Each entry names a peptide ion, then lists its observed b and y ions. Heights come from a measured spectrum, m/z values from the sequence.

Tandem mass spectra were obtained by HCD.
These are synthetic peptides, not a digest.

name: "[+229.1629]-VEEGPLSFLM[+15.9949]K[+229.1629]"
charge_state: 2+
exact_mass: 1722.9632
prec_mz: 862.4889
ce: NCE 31
mz: [329.239, 376.276, 458.281, 587.324, 644.345, 783.464, 854.482, 870.496, 941.514, 1080.632, 1088.583, 1137.654, 1201.667, 1395.739]
y: [57, 71, 57, 71, 29, 14, 100, 14, 29, 14, 14, 29, 29, 14]
assignment: ["b1+", "y1+", "b2+", "b3+", "b4+", "y4+", "b6+", "y5+", "b7+", "y7+", "b8+", "y8+", "b9+", "y10+"]

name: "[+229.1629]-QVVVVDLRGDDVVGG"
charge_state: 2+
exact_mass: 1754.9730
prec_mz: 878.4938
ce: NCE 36
mz: [232.129, 358.229, 457.297, 556.366, 569.861, 598.372, 655.434, 655.885, 713.399, 754.502, 762.933, 774.374, 812.467, 840.978, 869.529, 887.458, 982.613, 1002.485, 1101.553, 1200.622, 1299.690, 1398.759]
y: [3, 58, 43, 38, 7, 1, 28, 15, 60, 15, 8, 3, 8, 4, 63, 100, 4, 6, 7, 9, 15, 16]
assignment: ["y3+", "b1+", "b2+", "b3+", "b8++", "b9++", "b4+", "b10++", "b11++", "b5+", "b12++", "y8+", "b13++", "b14++", "b6+", "y9+", "b7+", "y10+", "y11+", "y12+", "y13+", "y14+"]

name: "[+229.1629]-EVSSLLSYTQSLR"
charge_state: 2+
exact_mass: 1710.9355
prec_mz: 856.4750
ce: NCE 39
mz: [175.119, 288.203, 359.213, 375.235, 458.281, 503.294, 545.313, 604.341, 632.345, 745.429, 767.405, 854.437, 858.513, 945.545, 967.521, 1080.605, 1108.609, 1167.637, 1209.656, 1254.669, 1337.715, 1353.737, 1537.831]
y: [50, 8, 100, 7, 32, 5, 17, 12, 26, 33, 5, 14, 25, 13, 9, 6, 2, 7, 3, 14, 2, 11, 2]
assignment: ["y1+", "y2+", "b1+", "y3+", "b2+", "y4+", "b3+", "y5+", "b4+", "b5+", "y6+", "y7+", "b6+", "b7+", "y8+", "y9+", "b8+", "y10+", "b9+", "y11+", "b10+", "y12+", "b12+"]

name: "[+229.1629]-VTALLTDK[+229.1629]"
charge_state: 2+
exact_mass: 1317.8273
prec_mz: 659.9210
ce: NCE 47
mz: [329.239, 376.276, 430.286, 491.303, 501.323, 592.350, 614.407, 705.434, 727.492, 818.518, 828.539, 889.556, 943.566, 990.603]
y: [73, 100, 69, 18, 87, 25, 50, 14, 13, 6, 2, 4, 5, 6]
assignment: ["b1+", "y1+", "b2+", "y2+", "b3+", "y3+", "b4+", "y4+", "b5+", "y5+", "b6+", "y6+", "b7+", "y7+"]

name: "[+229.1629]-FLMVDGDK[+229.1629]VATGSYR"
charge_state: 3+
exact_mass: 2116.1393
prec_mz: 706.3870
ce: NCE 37
mz: [175.119, 338.182, 377.239, 425.214, 482.236, 490.323, 555.827, 583.283, 613.341, 621.363, 641.851, 654.321, 682.886, 699.365, 720.432, 732.420, 748.899, 753.389, 767.939, 814.419, 818.463, 835.459, 846.973, 870.961, 890.489, 892.480, 972.021, 1007.507, 1110.647, 1282.695, 1397.722, 1496.791]
y: [44, 5, 37, 2, 6, 33, 72, 6, 2, 34, 100, 15, 22, 9, 14, 16, 9, 10, 13, 18, 7, 43, 9, 21, 9, 3, 18, 22, 4, 4, 4, 2]
assignment: ["y1+", "y2+", "b1+", "y3+", "y4+", "b2+", "y8++", "y5+", "y9++", "b3+", "y10++", "y6+", "b8++", "y11++", "b4+", "b9++", "y12++", "y7+", "b10++", "y13++", "b11++", "b5+", "b12++", "y14++", "b13++", "b6+", "b14++", "b7+", "y8+", "y10+", "y11+", "y12+"]

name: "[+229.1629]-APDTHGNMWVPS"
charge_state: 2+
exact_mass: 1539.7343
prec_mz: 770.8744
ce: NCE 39
mz: [203.103, 301.207, 302.171, 404.711, 461.733, 513.287, 527.253, 614.335, 620.293, 669.827, 751.394, 808.415, 922.458, 1053.499, 1239.578]
y: [22, 9, 1, 22, 100, 25, 30, 11, 3, 4, 5, 2, 5, 3, 1]
assignment: ["y2+", "b1+", "y3+", "b6++", "b7++", "b3+", "b8++", "b4+", "b9++", "b10++", "b5+", "b6+", "b7+", "b8+", "b9+"]

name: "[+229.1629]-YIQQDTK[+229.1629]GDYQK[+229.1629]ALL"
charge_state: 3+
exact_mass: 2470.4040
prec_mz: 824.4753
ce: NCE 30
mz: [393.234, 506.318, 634.376, 668.387, 673.481, 696.898, 747.458, 754.411, 762.435, 797.982, 801.540, 835.943, 855.496, 877.462, 899.972, 919.525, 964.603, 978.509, 983.554, 1040.096, 1079.630, 1136.651]
y: [39, 21, 14, 11, 7, 4, 7, 79, 7, 100, 4, 7, 7, 57, 11, 11, 29, 4, 18, 18, 4, 11]
assignment: ["b1+", "b2+", "b3+", "b7++", "y4+", "b8++", "y9++", "b9++", "b4+", "y10++", "y5+", "b10++", "y11++", "b5+", "b11++", "y12++", "y6+", "b6+", "y13++", "y14++", "y7+", "y8+"]

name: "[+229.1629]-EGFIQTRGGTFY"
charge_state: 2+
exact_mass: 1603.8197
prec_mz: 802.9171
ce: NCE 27
mz: [182.081, 329.150, 359.213, 416.234, 531.301, 559.811, 563.303, 588.322, 638.846, 676.387, 700.341, 712.380, 801.389, 804.445, 905.493, 929.448, 1042.532, 1189.600, 1246.621]
y: [7, 27, 74, 16, 61, 11, 55, 6, 32, 51, 11, 100, 18, 58, 17, 29, 26, 9, 71]
assignment: ["y1+", "y2+", "b1+", "b2+", "b7++", "b8++", "b3+", "b9++", "b10++", "b4+", "y6+", "b11++", "y7+", "b5+", "b6+", "y8+", "y9+", "y10+", "y11+"]

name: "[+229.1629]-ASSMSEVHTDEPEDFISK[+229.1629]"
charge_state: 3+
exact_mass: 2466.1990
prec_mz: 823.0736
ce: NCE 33
mz: [301.207, 376.276, 463.308, 475.271, 529.761, 532.795, 576.392, 580.284, 606.312, 637.798, 702.319, 723.460, 750.846, 773.883, 815.367, 838.487, 872.880, 921.455, 946.414, 967.530, 1058.514, 1064.583, 1193.625, 1274.588, 1308.652, 1403.631, 1409.700]
y: [10, 34, 71, 5, 47, 11, 30, 27, 9, 90, 90, 49, 7, 19, 7, 23, 35, 100, 7, 10, 6, 92, 12, 7, 18, 7, 14]
assignment: ["b1+", "y1+", "y2+", "b3+", "b8++", "y7++", "y3+", "b9++", "b4+", "b10++", "b11++", "y4+", "b12++", "y11++", "b13++", "y5+", "b14++", "b7+", "b15++", "y6+", "b8+", "y7+", "y8+", "b10+", "y9+", "b11+", "y10+"]

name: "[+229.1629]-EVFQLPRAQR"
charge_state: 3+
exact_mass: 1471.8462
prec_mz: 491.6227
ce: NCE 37
mz: [175.119, 314.188, 359.213, 370.730, 458.281, 508.293, 530.316, 550.327, 557.828, 605.350, 627.369, 649.875, 733.408, 740.453, 846.492]
y: [52, 26, 24, 9, 86, 5, 7, 4, 16, 100, 52, 16, 95, 8, 17]
assignment: ["y1+", "y5++", "b1+", "y6++", "b2+", "y8++", "y4+", "b7++", "y9++", "b3+", "y5+", "b9++", "b4+", "y6+", "b5+"]

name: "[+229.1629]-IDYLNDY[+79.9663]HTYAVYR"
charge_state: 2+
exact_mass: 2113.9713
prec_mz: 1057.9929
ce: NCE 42
mz: [175.119, 338.182, 343.254, 437.251, 458.281, 508.288, 621.345, 671.351, 672.297, 722.821, 734.429, 772.399, 848.472, 909.458, 963.498, 1152.487, 1206.528, 1267.514, 1657.705]
y: [32, 14, 27, 7, 100, 14, 23, 12, 4, 3, 12, 10, 7, 6, 30, 10, 7, 3, 2]
assignment: ["y1+", "y2+", "b1+", "y3+", "b2+", "y4+", "b3+", "y5+", "b8++", "b9++", "b4+", "y6+", "b5+", "y7+", "b6+", "y8+", "b7+", "y9+", "y12+"]